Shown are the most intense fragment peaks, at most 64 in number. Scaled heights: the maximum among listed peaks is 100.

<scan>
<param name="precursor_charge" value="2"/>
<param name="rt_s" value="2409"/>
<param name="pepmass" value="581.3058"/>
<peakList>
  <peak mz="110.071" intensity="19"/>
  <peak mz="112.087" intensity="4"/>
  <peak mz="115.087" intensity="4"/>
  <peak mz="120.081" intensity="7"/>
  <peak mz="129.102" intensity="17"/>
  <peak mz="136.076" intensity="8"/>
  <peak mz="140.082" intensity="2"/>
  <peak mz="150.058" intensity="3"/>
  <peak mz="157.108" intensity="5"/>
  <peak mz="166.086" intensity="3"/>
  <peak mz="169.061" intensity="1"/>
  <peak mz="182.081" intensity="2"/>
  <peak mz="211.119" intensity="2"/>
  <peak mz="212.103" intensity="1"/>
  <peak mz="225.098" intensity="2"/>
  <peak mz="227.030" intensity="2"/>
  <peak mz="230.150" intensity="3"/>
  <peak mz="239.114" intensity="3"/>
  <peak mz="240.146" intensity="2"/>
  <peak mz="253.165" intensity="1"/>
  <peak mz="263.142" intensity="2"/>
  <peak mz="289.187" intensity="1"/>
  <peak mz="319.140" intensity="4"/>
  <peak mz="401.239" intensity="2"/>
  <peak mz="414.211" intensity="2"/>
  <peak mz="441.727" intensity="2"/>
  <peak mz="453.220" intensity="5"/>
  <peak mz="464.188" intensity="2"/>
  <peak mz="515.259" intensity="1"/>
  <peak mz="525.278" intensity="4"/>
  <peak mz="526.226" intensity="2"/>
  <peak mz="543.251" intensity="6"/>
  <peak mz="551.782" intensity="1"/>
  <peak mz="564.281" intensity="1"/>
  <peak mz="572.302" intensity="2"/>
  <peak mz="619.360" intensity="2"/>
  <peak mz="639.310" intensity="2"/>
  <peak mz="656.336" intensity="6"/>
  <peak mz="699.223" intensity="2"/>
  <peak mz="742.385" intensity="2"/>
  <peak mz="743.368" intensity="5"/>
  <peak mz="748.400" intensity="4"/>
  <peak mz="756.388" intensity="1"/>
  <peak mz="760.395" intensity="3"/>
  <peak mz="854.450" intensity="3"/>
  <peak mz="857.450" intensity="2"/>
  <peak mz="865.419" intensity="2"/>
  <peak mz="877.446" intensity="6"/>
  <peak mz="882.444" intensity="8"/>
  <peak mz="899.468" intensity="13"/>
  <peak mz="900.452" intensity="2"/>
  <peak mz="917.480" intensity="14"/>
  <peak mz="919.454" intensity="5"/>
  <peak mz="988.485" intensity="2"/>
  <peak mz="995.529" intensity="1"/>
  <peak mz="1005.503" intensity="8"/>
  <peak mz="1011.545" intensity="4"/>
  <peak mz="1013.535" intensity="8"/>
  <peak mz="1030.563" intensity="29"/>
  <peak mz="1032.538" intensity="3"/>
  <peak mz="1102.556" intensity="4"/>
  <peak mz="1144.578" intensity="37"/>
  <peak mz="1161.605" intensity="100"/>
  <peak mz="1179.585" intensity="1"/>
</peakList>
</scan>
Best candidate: RQEEISRLM
Confidence: 99%
PTMs: none; Elemental formula: C47H84N16O16S; Calculated monoisotopic mass: 1160.5972 Da; Protein match: Protein argonaute-1 (AGO1, Q9UL18); Protein's organism: Homo sapiens; Precursor neutral mass: 1160.597 Da
Ion assignments:
mz,ion
150.058,y1+
263.142,y2+
619.360,y5+
748.400,y6+
877.446,y7+
1005.503,y8+
414.211,b3+
543.251,b4+
656.336,b5+
743.368,b6+
899.468,b7+
988.485,y8-NH3+
526.226,b4-NH3+
639.310,b5-NH3+
882.444,b7-NH3+
441.727,b7-NH3++
995.529,b8-NH3+
515.259,a4+
572.302,prec-H2O++
1161.605,prec+
112.087,R-NH3 immonium

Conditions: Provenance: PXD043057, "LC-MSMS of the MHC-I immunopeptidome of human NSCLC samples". The sample was sourced from Homo sapiens. Enzyme field: none; sample not digested. Recorded on orbitrap.